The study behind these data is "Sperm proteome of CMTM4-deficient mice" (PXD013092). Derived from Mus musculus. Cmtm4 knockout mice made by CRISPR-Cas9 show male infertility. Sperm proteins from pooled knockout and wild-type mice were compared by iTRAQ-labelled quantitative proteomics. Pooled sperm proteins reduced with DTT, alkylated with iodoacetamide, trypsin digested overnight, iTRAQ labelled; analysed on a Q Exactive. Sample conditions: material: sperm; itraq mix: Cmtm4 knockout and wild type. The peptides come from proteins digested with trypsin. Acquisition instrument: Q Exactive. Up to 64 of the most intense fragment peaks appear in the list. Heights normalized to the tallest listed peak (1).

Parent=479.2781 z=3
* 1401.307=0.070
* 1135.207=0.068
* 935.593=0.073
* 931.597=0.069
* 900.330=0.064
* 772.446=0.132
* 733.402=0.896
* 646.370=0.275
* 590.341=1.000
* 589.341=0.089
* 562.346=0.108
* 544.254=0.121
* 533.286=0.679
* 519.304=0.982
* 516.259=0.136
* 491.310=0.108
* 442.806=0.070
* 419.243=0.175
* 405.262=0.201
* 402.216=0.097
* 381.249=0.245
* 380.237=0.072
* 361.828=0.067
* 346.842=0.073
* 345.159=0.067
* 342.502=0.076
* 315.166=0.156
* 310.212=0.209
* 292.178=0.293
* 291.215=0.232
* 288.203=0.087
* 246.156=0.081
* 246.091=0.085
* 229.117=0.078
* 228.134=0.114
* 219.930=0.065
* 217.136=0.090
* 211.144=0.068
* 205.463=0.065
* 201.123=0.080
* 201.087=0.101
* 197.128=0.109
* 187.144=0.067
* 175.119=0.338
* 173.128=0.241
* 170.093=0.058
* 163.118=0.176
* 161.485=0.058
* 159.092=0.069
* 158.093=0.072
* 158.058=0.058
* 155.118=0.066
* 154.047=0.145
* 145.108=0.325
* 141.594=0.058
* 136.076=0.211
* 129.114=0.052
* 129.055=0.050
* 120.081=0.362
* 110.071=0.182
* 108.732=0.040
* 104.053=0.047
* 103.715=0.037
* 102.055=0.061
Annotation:
* 104.053 = imm. M
* 120.081 = imm. F
* 129.114 = imm. R
* 145.108 = cleaved tag
* 158.093 = y1-NH3
* 173.128 = LS-CO internal
* 175.119 = y1
* 201.123 = LS internal
* 228.134 = LN internal
* 246.091 = NM internal
* 288.203 = y2
* 292.178 = b1
* 315.166 = SLN internal
* 402.216 = y3-NH3
* 405.262 = b2
* 419.243 = y3
* 491.310 = a3
* 516.259 = y4-NH3
* 519.304 = b3
* 533.286 = y4
* 562.346 = a4
* 590.341 = b4
* 646.370 = y5
* 733.402 = y6
* 772.446 = b6-H2O
Potential peptides:
  [iTRAQ4plex]-FLNALSLNMIR | near certain
Modified residues: an iTRAQ 4-plex tag on the N-terminus; Chemical formula: C62[13C]3H110N17[15N]O16S; Theoretical neutral mass: 1434.8139 Da; Precursor error: -1.0 ppm; Share of listed intensity explained: 66%; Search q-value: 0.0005; From protein: 3-hydroxyisobutyryl-CoA hydrolase, mitochondrial (Hibch, Q8QZS1); Protein positions: 55-65; Taxon: Mus musculus; Observed mass: 1434.812 Da; Stretches of unproven order: none